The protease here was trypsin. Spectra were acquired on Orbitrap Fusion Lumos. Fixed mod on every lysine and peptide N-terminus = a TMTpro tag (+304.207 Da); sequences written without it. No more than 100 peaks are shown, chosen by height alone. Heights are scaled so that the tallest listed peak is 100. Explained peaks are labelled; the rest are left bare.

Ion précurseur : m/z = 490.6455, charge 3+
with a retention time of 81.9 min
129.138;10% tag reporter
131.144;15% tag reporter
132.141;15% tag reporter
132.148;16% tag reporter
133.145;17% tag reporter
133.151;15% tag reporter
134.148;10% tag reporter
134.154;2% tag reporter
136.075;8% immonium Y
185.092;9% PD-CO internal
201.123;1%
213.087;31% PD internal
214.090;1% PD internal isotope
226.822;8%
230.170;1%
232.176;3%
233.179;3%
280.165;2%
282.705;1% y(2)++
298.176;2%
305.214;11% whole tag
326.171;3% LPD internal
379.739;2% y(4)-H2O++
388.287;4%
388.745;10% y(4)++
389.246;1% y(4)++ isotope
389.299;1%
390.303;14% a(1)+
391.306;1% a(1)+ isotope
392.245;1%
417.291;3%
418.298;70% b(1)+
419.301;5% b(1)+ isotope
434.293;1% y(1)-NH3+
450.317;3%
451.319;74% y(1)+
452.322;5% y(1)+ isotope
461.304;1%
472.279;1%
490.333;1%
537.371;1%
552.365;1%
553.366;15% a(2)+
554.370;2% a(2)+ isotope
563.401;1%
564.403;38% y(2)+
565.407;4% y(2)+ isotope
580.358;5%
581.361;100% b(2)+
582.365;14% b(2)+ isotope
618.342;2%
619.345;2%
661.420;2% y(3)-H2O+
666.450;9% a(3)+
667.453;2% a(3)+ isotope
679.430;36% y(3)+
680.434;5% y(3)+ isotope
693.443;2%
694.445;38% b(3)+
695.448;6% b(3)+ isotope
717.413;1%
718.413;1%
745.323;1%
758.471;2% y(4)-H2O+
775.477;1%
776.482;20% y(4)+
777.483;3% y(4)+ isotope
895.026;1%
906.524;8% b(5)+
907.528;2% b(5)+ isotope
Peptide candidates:
- LYLPDIK (confidence 99%)
Modifications: only the fixed ones; Monoisotopic mass: 1468.9150 Da; Precursor error: -0.3 ppm; Explained intensity: 93%; Bonds covered: 6 of 6